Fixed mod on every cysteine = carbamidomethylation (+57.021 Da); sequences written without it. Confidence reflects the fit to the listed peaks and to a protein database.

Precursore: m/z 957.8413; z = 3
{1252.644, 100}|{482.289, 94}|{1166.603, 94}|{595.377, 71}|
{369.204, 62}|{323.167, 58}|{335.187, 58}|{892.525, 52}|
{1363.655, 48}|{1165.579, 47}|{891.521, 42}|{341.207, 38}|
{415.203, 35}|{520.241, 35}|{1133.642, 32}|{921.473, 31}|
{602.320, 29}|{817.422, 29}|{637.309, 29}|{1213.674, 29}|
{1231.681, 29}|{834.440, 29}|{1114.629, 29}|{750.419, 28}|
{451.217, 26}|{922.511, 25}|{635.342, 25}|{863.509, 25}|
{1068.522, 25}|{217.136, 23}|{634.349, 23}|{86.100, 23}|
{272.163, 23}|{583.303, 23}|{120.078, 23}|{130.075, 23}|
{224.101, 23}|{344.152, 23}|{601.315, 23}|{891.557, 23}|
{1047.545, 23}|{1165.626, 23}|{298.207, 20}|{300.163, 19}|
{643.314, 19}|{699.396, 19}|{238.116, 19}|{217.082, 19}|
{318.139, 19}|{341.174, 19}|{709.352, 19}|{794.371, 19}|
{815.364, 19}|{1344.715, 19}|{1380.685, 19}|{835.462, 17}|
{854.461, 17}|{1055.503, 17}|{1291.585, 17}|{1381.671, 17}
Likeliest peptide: LPSALLPQAPGSVLFQSPFSTVALDTSK (0.90)
PTMs: none | Theoretical neutral mass: 2870.5430 Da | Precursor error: -14.2 ppm | Backbone bonds with an ion: 12 of 27 | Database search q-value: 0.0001 | Source protein: Sal-like protein 4 (SALL4, Q9UJQ4) | Species: Homo sapiens | Neutral mass: 2870.502 Da | Order not shown by the fragments: L1-A4, P7-A9, P10-V13, L14-F15, P18-F19, T21-V22, A23-D25, T26-K28
Labelled peaks:
{1252.644, 100} "y12"|{482.289, 94} "b5"|{1166.603, 94} "?"|{595.377, 71} "b6"|
{369.204, 62} "b4"|{323.167, 58} "?"|{335.187, 58} "y3"|{892.525, 52} "?"|
{1363.655, 48} "y13-NH3"|{1165.579, 47} "?"|{891.521, 42} "b9"|{341.207, 38} "?"|
{415.203, 35} "?"|{520.241, 35} "?"|{1133.642, 32} "?"|{921.473, 31} "y9"|
{602.320, 29} "?"|{817.422, 29} "y8-NH3"|{637.309, 29} "?"|{1213.674, 29} "b13-H2O"|
{1231.681, 29} "b13"|{834.440, 29} "y8"|{1114.629, 29} "b12-H2O"|{750.419, 28} "?"|
{451.217, 26} "?"|{922.511, 25} "?"|{635.342, 25} "?"|{863.509, 25} "?"|
{1068.522, 25} "?"|{217.136, 23} "?"|{634.349, 23} "y6"|{86.100, 23} "?"|
{272.163, 23} "?"|{583.303, 23} "y11 2+"|{120.078, 23} "imm. F"|{130.075, 23} "?"|
{224.101, 23} "?"|{344.152, 23} "?"|{601.315, 23} "?"|{891.557, 23} "?"|
{1047.545, 23} "?"|{1165.626, 23} "y11"|{298.207, 20} "internal ALL"|{300.163, 19} "?"|
{643.314, 19} "?"|{699.396, 19} "?"|{238.116, 19} "?"|{217.082, 19} "?"|
{318.139, 19} "?"|{341.174, 19} "?"|{709.352, 19} "?"|{794.371, 19} "?"|
{815.364, 19} "?"|{1344.715, 19} "?"|{1380.685, 19} "y13"|{835.462, 17} "?"|
{854.461, 17} "?"|{1055.503, 17} "?"|{1291.585, 17} "?"|{1381.671, 17} "?"

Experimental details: The specimen is from Homo sapiens. The sample: strain: 201B7 induced pluripotent stem cell line (passage 32); material: cell lysate tryptic digest. Enzyme used for proteolysis: trypsin. Instrument: TripleTOF 5600.